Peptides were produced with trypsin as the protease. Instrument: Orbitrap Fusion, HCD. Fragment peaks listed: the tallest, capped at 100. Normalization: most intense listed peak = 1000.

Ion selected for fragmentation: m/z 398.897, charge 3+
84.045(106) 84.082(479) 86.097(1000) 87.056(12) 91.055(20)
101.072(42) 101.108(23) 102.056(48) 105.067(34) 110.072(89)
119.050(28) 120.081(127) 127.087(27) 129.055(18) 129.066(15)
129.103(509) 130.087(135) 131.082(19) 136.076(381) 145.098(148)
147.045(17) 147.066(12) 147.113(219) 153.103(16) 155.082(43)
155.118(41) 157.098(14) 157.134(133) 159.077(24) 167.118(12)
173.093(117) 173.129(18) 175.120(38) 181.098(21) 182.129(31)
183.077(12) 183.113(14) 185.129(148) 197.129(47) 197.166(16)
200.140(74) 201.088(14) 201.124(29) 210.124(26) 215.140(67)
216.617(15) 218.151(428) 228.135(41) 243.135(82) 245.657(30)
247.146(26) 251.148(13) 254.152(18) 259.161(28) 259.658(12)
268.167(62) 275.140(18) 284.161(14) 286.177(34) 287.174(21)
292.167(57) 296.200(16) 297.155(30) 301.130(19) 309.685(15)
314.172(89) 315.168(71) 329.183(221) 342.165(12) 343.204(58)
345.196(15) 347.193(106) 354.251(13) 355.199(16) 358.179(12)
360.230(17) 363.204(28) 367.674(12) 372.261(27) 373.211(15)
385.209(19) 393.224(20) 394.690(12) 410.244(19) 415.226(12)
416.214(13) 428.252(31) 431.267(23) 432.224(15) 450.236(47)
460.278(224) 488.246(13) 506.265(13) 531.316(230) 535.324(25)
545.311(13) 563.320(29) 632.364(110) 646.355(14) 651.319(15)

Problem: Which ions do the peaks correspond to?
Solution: y1 147.11 | y2 218.15 | y3 347.19 | y4 460.28 | y5 531.32 | y6 632.36 | b2 292.17 | b3 363.20 | b4 450.24 | b5 563.32 | y1-H2O 129.10 | y1-NH3 130.09 | y2-H2O 200.14 | y2-NH3 201.12 | y3-H2O 329.18 | b2-NH3 275.14 | b3-H2O 345.20 | b4-H2O 432.22 | b4-H2O^2+ 216.62 | b5-H2O 545.31 | b6-H2O 646.36 | a5 535.32 | precursor-NH3^3+ 393.22 | AS-CO internal 131.08 | TA-CO internal 145.10 | TA-H2O internal 155.08 | AL-CO internal 157.13 | AS internal 159.08 | TA internal 173.09 | EA-H2O internal 183.08 | AL internal 185.13 | IT-H2O internal 197.13 | EA internal 201.09 | IT internal 215.14 | LE internal 243.14 | ITA-H2O internal 268.17 | ITA internal 286.18 | KAS internal 287.17 | ALE internal 314.17 | ASIT internal 373.21 | ALEA internal 385.21 | immonium E-H2O 84.05 | immonium K-NH3 84.08 | immonium L/I 86.10 | immonium K 101.11 | immonium E 102.06 | immonium Y 136.08

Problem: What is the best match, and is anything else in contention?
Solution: YKASITALEAK (confidence 0.99)